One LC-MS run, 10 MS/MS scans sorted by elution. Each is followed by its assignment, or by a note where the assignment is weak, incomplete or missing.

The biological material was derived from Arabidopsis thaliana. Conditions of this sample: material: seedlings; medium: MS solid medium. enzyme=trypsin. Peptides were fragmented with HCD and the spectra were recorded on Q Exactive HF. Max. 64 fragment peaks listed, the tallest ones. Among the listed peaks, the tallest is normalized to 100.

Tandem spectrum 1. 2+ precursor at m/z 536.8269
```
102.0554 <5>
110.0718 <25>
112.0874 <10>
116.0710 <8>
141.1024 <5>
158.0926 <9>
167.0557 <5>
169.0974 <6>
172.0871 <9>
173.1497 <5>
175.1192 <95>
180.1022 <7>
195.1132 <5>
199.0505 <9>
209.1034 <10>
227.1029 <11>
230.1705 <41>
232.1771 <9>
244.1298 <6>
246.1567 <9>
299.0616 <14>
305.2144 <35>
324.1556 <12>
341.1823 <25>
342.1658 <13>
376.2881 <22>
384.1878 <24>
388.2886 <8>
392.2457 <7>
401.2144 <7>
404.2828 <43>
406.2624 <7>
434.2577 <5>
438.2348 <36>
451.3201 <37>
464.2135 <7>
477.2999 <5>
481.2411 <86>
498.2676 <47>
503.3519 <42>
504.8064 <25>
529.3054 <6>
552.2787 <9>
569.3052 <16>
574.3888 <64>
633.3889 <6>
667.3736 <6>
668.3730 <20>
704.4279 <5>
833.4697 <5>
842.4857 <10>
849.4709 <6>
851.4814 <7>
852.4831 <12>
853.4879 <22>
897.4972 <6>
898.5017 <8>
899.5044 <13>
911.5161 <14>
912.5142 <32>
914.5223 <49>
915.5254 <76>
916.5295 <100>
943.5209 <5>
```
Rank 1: [TMTpro]-VVAPPER picked at isotope +1
Probability: 0.99
Peak assignments: Imm-E at 102.06; Imm-R-NH3 at 112.09; y1-NH3 at 158.09; y1 at 175.12; intact tag at 305.21; internal PPE at 324.16; a1 at 376.29; y3-NH3 at 384.19; y3 at 401.21; b1 at 404.28; y4-NH3 at 481.24; y4 at 498.27; b2 at 503.35; y5-NH3 at 552.28; y5 at 569.31; b3 at 574.39; y6 at 668.37

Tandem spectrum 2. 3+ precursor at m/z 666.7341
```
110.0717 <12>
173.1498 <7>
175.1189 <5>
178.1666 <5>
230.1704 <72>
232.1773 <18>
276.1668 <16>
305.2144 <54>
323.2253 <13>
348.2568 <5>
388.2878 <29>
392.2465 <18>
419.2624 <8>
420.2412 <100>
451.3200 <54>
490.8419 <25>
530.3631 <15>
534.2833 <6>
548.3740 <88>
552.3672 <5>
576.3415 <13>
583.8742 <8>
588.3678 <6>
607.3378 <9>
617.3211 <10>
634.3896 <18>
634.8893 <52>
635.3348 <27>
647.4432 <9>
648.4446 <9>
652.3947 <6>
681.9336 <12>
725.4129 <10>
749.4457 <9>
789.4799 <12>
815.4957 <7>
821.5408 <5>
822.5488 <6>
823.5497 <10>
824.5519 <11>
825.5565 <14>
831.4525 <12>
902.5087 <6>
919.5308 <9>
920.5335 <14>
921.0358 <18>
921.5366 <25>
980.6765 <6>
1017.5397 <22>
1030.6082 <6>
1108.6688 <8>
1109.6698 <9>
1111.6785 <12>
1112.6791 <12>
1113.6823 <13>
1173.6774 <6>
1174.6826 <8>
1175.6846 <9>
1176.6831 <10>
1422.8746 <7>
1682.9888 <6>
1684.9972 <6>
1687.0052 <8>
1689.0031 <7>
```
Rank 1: [TMTpro]-N[Deamidated]GGTPVADK[TMTpro]PK[TMTpro] picked at isotope +1
Probability: 0.90
Peak assignments: intact tag at 305.21; a1 at 392.25; b1 at 420.24; y1 at 451.32; y3++ at 490.84; y2-H2O at 530.36; b3 at 534.28; y2 at 548.37; y5++ at 583.87; a4 at 607.34; b4-H2O at 617.32; b4 at 635.33; y7++ at 681.93; b9++ at 725.41; y10++ at 789.48; internal PVADK[TMTpro] at 815.50; b6 at 831.45; y3 at 980.68

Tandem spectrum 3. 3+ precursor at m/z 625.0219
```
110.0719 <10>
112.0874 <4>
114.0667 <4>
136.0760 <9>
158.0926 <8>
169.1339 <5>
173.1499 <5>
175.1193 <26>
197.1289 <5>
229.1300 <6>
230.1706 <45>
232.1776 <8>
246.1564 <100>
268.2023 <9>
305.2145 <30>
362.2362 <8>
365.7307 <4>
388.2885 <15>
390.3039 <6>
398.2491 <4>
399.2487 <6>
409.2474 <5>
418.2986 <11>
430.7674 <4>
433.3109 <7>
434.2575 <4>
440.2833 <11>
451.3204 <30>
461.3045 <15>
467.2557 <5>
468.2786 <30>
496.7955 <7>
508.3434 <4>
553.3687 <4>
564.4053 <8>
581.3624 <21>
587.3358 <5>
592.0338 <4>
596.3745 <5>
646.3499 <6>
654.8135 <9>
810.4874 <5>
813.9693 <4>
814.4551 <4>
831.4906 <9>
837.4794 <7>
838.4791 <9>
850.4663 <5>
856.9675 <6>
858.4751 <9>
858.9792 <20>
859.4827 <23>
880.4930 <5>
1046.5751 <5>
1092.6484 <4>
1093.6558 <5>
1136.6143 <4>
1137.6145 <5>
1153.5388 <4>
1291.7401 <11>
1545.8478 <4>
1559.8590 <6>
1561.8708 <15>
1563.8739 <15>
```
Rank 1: [TMTpro]-YLPSDK[TMTpro]AQDAR picked at isotope +1
Probability: 0.99
Peak assignments: Imm-R-NH3 at 112.09; Imm-Y at 136.08; y1-NH3 at 158.09; y1 at 175.12; y2-NH3 at 229.13; y2 at 246.16; intact tag at 305.21; a1 at 440.28; b1 at 468.28; y6++ at 496.80; a2 at 553.37; b2 at 581.36; y9++ at 646.35

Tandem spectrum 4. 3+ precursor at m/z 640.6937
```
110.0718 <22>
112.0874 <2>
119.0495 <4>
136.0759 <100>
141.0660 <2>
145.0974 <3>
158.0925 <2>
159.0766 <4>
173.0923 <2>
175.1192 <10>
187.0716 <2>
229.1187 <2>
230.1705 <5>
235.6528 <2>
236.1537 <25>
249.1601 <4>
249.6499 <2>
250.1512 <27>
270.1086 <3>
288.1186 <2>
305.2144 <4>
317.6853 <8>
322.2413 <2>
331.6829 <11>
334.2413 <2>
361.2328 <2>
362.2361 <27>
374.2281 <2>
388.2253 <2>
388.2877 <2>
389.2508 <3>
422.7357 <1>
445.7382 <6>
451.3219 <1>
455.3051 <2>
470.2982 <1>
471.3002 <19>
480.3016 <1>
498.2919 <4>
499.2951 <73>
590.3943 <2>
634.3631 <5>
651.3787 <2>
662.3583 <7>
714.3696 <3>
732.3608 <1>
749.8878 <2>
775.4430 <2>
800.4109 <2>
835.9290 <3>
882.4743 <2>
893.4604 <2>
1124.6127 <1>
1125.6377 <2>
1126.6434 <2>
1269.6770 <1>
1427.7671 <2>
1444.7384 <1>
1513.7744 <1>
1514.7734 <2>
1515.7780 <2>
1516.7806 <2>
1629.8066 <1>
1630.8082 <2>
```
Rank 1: [TMTpro]-RLASINVENVETNR picked at isotope +1
Probability: 0.50
Close rivals: anything else, probability 0.50
Peak assignments: Imm-R-NH3 at 112.09; y1-NH3 at 158.09; y1 at 175.12; intact tag at 305.21; b6-H2O++ at 471.30; b6++ at 480.30; precursor-H2O+++ at 634.36; b9++ at 651.38; y6 at 732.36

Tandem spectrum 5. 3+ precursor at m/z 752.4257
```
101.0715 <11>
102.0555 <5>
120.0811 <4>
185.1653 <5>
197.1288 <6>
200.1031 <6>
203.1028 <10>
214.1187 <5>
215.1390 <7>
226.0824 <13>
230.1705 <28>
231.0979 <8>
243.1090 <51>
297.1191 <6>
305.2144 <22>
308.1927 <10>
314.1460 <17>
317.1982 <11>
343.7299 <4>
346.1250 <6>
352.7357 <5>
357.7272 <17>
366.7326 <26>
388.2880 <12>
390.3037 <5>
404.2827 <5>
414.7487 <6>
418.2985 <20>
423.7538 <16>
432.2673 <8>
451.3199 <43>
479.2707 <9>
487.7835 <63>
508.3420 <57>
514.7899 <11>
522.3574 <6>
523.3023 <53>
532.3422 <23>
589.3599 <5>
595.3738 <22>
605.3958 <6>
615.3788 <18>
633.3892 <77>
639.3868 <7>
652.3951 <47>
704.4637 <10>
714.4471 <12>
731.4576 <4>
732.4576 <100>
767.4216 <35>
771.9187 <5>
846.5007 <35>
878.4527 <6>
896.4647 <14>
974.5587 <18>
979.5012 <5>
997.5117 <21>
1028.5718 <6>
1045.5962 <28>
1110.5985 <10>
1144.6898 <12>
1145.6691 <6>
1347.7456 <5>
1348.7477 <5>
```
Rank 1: [TMTpro]-LNTVNQAVITEDGSGK[TMTpro] picked at isotope +1
Probability: 0.99
Peak assignments: Imm-Q at 101.07; Imm-E at 102.06; internal IT-H2O at 197.13; internal QA at 200.10; internal TE-CO at 203.10; internal VN at 214.12; internal IT at 215.14; internal TE at 231.10; internal NQ at 243.11; intact tag at 305.21; internal NQA at 314.15; internal TED at 346.13; a1 at 390.30; b1 at 418.30; y1 at 451.32; y2 at 508.34; b2 at 532.34; y3 at 595.37; a3 at 605.40; b3-H2O at 615.38; b3 at 633.39; y4 at 652.40; a4 at 704.46; b4-H2O at 714.45; b4 at 732.46; y5 at 767.42; b5 at 846.50; y6-H2O at 878.45; y6 at 896.46; b6 at 974.56; y7-H2O at 979.50; y7 at 997.51; b7-NH3 at 1028.57; b7 at 1045.60; y8 at 1110.60

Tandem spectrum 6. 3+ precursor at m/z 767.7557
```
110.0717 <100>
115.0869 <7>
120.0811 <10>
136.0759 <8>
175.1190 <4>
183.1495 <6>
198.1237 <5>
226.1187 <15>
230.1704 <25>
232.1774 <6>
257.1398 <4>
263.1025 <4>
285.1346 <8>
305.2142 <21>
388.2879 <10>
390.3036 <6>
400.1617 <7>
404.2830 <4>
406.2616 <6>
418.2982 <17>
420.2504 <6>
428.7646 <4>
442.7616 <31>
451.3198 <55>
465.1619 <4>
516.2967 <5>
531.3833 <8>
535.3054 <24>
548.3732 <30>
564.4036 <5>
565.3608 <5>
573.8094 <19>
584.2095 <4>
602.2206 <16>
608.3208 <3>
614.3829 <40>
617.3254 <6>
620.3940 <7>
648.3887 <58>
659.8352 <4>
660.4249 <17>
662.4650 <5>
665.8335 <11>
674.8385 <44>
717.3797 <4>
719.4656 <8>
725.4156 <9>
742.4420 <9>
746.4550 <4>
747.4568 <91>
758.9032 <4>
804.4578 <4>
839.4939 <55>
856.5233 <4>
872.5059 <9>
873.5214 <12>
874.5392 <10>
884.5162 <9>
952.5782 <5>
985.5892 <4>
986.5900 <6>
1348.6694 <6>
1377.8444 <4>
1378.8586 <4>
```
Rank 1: [TMTpro]-TELVHFDSDLPQYK[TMTpro] picked at isotope +1
Probability: 0.99
Peak assignments: Imm-H at 110.07; Imm-F at 120.08; Imm-Y at 136.08; internal PQ-CO at 198.12; internal PQ at 226.12; internal HF-CO at 257.14; internal FD at 263.10; internal HF at 285.13; intact tag at 305.21; internal HFD at 400.16; b1 at 406.26; y4++ at 420.25; b5++ at 442.76; y1 at 451.32; internal FDSD at 465.16; b6++ at 516.30; b2 at 535.31; b7++ at 573.81; b8-H2O++ at 608.32; y2 at 614.38; b8++ at 617.33; a3 at 620.39; b3 at 648.39; b9-H2O++ at 665.83; b9++ at 674.84; a4 at 719.47; y3-NH3 at 725.42; y3 at 742.44; b4 at 747.46; y4 at 839.49; a5 at 856.52; b5 at 884.52; y5 at 952.58; b9 at 1348.67

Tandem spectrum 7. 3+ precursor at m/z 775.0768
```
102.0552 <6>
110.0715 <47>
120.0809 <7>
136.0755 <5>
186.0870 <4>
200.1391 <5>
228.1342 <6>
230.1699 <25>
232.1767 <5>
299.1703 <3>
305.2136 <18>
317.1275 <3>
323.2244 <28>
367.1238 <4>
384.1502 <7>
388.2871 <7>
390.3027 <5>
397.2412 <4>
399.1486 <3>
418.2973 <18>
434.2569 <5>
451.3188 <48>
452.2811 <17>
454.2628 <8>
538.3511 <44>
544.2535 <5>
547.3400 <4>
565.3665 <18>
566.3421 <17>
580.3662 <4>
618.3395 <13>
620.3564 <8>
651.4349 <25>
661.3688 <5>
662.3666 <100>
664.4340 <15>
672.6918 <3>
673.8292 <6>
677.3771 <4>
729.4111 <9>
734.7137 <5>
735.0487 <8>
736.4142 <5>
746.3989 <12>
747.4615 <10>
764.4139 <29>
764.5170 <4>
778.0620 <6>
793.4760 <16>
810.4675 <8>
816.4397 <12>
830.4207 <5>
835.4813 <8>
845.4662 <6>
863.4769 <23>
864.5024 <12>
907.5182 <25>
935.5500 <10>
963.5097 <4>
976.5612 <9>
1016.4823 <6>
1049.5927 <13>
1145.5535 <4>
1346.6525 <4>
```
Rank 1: [TMTpro]-LSDGSVIPGNN[Deamidated]FSYDK[TMTpro] picked at isotope +1
Probability: 0.45
Close rivals: [TMTpro]-LSDGSVIPGN[Deamidated]NFSYDK[TMTpro] picked at isotope +1, probability 0.45
Peak assignments, assuming the first: Imm-F at 120.08; Imm-Y at 136.08; intact tag at 305.21; internal PGNN[Deamidated] at 384.15; a1 at 390.30; internal SVIP at 397.24; b1 at 418.30; y1 at 451.32; y2 at 566.34; b3 at 620.36; y9++ at 673.83; b4 at 677.38; y3 at 729.41; a5 at 736.41; b5-H2O at 746.40; b5 at 764.41; y4 at 816.44; a6 at 835.48; b6-H2O at 845.47; b6 at 863.48; y5 at 963.51; b7 at 976.56; y9 at 1346.65

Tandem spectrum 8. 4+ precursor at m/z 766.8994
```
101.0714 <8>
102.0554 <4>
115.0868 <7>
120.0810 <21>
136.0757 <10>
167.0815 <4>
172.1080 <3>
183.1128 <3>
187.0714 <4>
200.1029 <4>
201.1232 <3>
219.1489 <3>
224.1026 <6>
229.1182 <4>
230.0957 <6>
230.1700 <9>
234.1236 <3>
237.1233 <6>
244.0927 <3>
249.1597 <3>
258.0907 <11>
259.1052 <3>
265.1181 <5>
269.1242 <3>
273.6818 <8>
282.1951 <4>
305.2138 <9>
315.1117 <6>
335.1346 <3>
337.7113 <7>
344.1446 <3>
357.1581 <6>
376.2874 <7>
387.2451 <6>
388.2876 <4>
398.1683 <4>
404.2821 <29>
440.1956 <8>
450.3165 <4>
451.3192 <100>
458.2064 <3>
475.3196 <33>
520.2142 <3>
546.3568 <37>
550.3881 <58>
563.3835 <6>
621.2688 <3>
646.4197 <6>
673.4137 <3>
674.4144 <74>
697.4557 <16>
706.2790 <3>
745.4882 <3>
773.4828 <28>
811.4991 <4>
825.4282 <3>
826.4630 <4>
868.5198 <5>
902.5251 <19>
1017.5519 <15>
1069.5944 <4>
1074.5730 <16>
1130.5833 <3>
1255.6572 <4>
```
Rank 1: [TMTpro]-VAAQVEDGPC[Carbamidomethyl]VTYIGEGGSGNFVK[TMTpro] picked at isotope +2
Probability: 0.99
Peak assignments: Imm-Q at 101.07; Imm-E at 102.06; Imm-F at 120.08; Imm-Y at 136.08; internal AQ-CO at 172.11; internal VT-H2O at 183.11; internal GE at 187.07; internal AQ at 200.10; internal VT at 201.12; internal VE at 229.12; internal PC[Carbamidomethyl]-CO at 230.10; internal TY-CO at 237.12; internal GEG at 244.09; internal PC[Carbamidomethyl] at 258.09; internal SGN at 259.11; internal TY at 265.12; intact tag at 305.21; internal GPC[Carbamidomethyl] at 315.11; internal VED at 344.14; internal PC[Carbamidomethyl]V at 357.16; a1 at 376.29; b1 at 404.28; y1 at 451.32; internal PC[Carbamidomethyl]VT at 458.21; b2 at 475.32; b3 at 546.36; y2 at 550.39; internal PC[Carbamidomethyl]VTY at 621.27; a4 at 646.42; b4 at 674.41; y3 at 697.46; a5 at 745.49; b5 at 773.48; y4 at 811.50; y5 at 868.52; b6 at 902.53; b7 at 1017.55; y8 at 1069.59; b8 at 1074.57; y10 at 1255.66

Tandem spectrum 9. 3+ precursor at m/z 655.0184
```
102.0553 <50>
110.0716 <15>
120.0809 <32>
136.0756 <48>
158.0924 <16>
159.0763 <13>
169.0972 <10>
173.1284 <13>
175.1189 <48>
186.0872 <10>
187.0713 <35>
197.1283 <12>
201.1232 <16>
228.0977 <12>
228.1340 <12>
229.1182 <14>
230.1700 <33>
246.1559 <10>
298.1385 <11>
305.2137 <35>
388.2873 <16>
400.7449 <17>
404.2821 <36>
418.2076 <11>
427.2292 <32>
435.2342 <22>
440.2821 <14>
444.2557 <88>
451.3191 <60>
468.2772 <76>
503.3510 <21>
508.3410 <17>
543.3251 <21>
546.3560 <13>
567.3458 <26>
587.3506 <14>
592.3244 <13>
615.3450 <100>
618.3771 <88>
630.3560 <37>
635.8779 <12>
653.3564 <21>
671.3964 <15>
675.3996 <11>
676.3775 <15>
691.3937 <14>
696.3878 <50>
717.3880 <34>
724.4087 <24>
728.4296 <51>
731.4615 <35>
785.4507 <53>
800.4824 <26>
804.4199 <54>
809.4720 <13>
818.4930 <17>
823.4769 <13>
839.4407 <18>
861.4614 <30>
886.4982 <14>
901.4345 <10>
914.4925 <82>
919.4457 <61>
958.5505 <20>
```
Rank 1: [TMTpro]-YVELNAEYIQPYR picked at isotope +1
Probability: 0.98
Peak assignments: Imm-E at 102.06; Imm-Y at 136.08; y1-NH3 at 158.09; y1 at 175.12; intact tag at 305.21; y3-NH3 at 418.21; y3 at 435.23; a1 at 440.28; b1 at 468.28; b2 at 567.35; y5 at 676.38; b3 at 696.39; b4 at 809.47; y6 at 839.44

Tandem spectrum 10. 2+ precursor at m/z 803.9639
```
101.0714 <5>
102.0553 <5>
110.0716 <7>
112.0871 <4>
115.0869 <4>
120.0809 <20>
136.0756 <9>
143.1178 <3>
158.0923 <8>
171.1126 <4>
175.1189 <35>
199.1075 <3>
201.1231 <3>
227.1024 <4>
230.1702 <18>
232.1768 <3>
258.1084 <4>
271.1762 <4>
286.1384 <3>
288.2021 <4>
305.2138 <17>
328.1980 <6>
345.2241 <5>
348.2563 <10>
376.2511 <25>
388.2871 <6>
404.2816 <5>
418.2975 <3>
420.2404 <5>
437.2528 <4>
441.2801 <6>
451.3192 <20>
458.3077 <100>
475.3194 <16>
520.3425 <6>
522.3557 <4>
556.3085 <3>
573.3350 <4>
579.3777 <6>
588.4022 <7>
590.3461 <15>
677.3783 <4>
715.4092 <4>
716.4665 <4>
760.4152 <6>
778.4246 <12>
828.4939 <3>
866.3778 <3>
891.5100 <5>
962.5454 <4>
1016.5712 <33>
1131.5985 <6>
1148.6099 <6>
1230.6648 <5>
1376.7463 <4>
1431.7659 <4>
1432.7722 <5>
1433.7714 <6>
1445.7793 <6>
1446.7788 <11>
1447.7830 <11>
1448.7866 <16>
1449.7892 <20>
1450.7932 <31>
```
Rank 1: [TMTpro]-AVDSTLAADLGLR picked at isotope +1
Probability: 0.99
Peak assignments: Imm-R-NH3 at 112.09; internal LG-CO at 143.12; y1-NH3 at 158.09; internal LG at 171.11; y1 at 175.12; internal AAD at 258.11; y2-NH3 at 271.18; internal DLG at 286.14; y2 at 288.20; intact tag at 305.21; y3-NH3 at 328.20; y3 at 345.22; a1 at 348.26; b1 at 376.25; y4-NH3 at 441.28; y4 at 458.31; b2 at 475.32; y5-NH3 at 556.31; y5 at 573.34; b3 at 590.35; b4 at 677.38; y7 at 715.41; b5-H2O at 760.42; b5 at 778.42; y8 at 828.49; b6 at 891.51; b7 at 962.55; y10 at 1016.57; y11 at 1131.60; b9 at 1148.61; y12 at 1230.66